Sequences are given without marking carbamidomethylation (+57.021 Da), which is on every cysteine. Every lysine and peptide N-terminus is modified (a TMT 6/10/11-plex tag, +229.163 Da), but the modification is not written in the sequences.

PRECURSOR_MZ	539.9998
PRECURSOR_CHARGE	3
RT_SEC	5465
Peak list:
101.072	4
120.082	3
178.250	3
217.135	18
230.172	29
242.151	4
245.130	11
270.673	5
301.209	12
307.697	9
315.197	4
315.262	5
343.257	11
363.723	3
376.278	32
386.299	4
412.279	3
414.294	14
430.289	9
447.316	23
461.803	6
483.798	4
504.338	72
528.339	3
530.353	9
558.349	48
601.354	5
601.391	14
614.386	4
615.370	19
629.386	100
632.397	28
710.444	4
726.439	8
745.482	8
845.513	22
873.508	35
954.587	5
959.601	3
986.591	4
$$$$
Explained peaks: {"101.072": "Q immonium", "120.082": "F immonium", "217.135": "internal PF-28", "230.172": "whole tag", "242.151": "internal LQ", "245.130": "internal PF", "315.262": "a1", "343.257": "b1", "376.278": "y1", "412.279": "b2-18", "430.289": "b2", "447.316": "y2", "504.338": "y3", "530.353": "a3", "558.349": "b3", "601.391": "a4", "614.386": "y4-18", "615.370": "y4-17", "629.386": "b4", "632.397": "y4", "726.439": "b5", "745.482": "y5", "845.513": "a6", "873.508": "b6", "986.591": "b7"}
Suggested sequence: ISQAPFLQGAK
Confidence in the match: confident
Modified residues: only the fixed ones | Chemical formula: C69[13C]8H126N16[15N]2O19 | Calculated mass: 1616.9656 Da | Precursor mass error: +7.4 ppm | Intensity explained: 86% | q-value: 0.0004 | Measured neutral mass: 1616.978 Da

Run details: Sampled organism(s): Desulfitobacterium hafniense DCB-2. Conditions of this sample: strain: DCB-2; material: cells; extract: OFF-Gel peptide fraction; fraction: 12. Proteolytic enzyme: trypsin. Mass spectrometer: Orbitrap Fusion Lumos. Fragmentation method: HCD.